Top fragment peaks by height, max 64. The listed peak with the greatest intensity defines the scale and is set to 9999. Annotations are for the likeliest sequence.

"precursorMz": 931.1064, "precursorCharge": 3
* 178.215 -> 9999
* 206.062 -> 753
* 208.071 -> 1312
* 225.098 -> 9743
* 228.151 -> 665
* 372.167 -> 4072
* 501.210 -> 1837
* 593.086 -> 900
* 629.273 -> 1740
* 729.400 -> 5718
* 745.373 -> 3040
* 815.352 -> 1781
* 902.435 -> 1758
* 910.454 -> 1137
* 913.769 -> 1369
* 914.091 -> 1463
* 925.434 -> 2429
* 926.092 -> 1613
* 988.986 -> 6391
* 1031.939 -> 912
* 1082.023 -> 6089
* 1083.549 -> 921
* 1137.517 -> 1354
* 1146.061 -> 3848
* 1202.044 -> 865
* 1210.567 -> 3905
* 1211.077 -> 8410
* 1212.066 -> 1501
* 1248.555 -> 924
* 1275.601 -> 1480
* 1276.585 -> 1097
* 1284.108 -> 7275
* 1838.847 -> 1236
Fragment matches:
| m/z | ion |
|---|---|
| 729.400 | y5 |
| 745.373 | y11^2+ |
| 988.986 | y16^2+ |
| 1082.023 | y17^2+ +W |
| 1146.061 | y18^2+ +Q |
| 1210.567 | y19^2+ +E |
| 1284.108 | y20^2+ +F |
| 225.098 | b2 +SH |
| 372.167 | b3 +F |
| 501.210 | b4 +E |
| 629.273 | b5 +Q |
| 815.352 | b6 +W |
| 1137.517 | b19^2+ |
| 1202.044 | y19-NH3^2+ |
| 1275.601 | y20-NH3^2+ |
| 925.434 | precursor-NH3^3+ |
| 1211.077 | y19^2+ M+1 |
Peptide: SHFEQWGTLTDC[Carbamidomethyl]VVMRDPNTK[GG]R [highly likely]
PTMs: carbamidomethylation on C12 and a diglycine remnant of ubiquitin on K21
Calculated mass: 2790.2966 Da
Intensity explained: 72%
Cleavages seen: 8 of 21
Order not fixed by the main ion series: S1-H2, G7-D11, C12-D17, P18-N19, T20-R22

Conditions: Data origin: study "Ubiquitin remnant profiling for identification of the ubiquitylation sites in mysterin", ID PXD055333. Taxon: Homo sapiens. Protein cleavage by trypsin. Instrument: Orbitrap Fusion Lumos (fragmentation by HCD).